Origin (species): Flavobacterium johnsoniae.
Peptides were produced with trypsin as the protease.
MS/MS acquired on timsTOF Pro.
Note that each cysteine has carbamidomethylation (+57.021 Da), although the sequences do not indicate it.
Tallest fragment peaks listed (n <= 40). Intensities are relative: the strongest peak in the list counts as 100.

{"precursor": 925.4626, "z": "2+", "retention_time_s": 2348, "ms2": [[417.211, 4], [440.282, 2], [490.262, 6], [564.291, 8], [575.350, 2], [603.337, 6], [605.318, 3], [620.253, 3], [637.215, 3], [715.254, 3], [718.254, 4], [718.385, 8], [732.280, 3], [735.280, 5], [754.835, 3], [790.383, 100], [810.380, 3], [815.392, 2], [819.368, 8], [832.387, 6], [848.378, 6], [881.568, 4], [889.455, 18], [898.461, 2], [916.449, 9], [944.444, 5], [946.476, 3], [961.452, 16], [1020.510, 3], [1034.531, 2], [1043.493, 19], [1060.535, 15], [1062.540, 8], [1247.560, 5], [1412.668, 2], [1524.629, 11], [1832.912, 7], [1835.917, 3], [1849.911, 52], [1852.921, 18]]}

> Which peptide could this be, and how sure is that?
1. LVINYDNEVPEFNQR (prob. 0.99)

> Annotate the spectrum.
564.291 [y(4)]; 790.383 [y(6)]; 889.455 [y(7)]; 1247.560 [y(10)]; 819.368 [y(13)++]; 440.282 [b(4)]; 718.385 [b(6)]; 961.452 [b(8)]; 1060.535 [b(9)]; 810.380 [y(13)-H2O++]; 815.392 [b(7)-NH3]; 944.444 [b(8)-NH3]; 1043.493 [b(9)-NH3]; 916.449 [precursor-H2O++]; 1849.911 [precursor]; 490.262 [int. VINY]

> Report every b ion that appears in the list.
b4, b6, b8 and b9.

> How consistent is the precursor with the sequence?
The deviation from the calculated m/z of 925.4576 is +5.4 ppm.

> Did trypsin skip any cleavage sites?
Missed cleavages: none.

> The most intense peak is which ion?
Identity of m/z 790.383: y(6) - the last 6 residues (PEFNQR), charge 1+.